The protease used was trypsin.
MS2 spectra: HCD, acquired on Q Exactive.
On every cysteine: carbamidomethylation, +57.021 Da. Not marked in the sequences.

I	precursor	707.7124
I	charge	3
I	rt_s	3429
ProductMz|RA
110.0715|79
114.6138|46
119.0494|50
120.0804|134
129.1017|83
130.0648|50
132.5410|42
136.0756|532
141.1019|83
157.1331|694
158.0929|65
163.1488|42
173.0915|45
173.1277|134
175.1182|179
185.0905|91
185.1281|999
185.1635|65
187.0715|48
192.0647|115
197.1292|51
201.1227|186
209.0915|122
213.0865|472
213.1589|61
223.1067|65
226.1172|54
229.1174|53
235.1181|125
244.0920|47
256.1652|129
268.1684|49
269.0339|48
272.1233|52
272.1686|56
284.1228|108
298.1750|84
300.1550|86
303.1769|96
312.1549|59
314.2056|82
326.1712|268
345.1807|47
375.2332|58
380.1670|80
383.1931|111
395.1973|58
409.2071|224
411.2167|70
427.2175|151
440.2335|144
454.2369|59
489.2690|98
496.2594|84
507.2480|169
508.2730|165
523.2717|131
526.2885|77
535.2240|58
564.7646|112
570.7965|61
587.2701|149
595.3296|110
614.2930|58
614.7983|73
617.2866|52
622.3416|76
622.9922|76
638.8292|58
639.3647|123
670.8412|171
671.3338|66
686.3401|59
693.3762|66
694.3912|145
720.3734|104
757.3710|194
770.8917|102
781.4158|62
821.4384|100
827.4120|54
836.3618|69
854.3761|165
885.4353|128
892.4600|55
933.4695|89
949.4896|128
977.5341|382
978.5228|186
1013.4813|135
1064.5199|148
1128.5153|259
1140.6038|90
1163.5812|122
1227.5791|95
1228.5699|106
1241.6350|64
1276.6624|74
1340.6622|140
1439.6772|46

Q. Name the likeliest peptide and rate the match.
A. ALAPDLTVLVDGAQAVM(ox)HQR (firm)

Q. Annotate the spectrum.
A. 110.0715 = imm. H, 157.1331 = a2, 158.0929 = y1-NH3, 175.1182 = y1, 185.1281 = b2, 244.0920 = DGA internal, 256.1652 = b3, 272.1233 = VDG internal, 284.1228 = APD internal, 303.1769 = y2, 314.2056 = LTV internal, 326.1712 = PDL internal, 427.2175 = PDLT internal, 440.2335 = y3, 507.2480 = y9++, 523.2717 = y4-CH4SO, 526.2885 = PDLTV internal, 564.7646 = y10++, 587.2701 = y4, 614.2930 = y11++, 614.7983 = y11++ isotope, 622.3416 = y5-CH4SO, 639.3647 = PDLTVL internal, 670.8412 = y12++, 686.3401 = y5, 693.3762 = y6-CH4SO, 720.3734 = y13++, 757.3710 = y6, 770.8917 = y14++, 821.4384 = y7-CH4SO, 885.4353 = y7, 933.4695 = y17++, 949.4896 = y9-CH4SO, 1013.4813 = y9, 1064.5199 = y10-CH4SO, 1128.5153 = y10, 1163.5812 = y11-CH4SO, 1227.5791 = y11, 1276.6624 = y12-CH4SO, 1340.6622 = y12

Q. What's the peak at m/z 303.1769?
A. What appears at m/z 303.1769 is y2, namely the last 2 residues (QR), charge 1+.

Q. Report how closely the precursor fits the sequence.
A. m/z (calc) = 707.7089; error = +5.0 ppm.

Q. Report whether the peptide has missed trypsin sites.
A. Count: 0.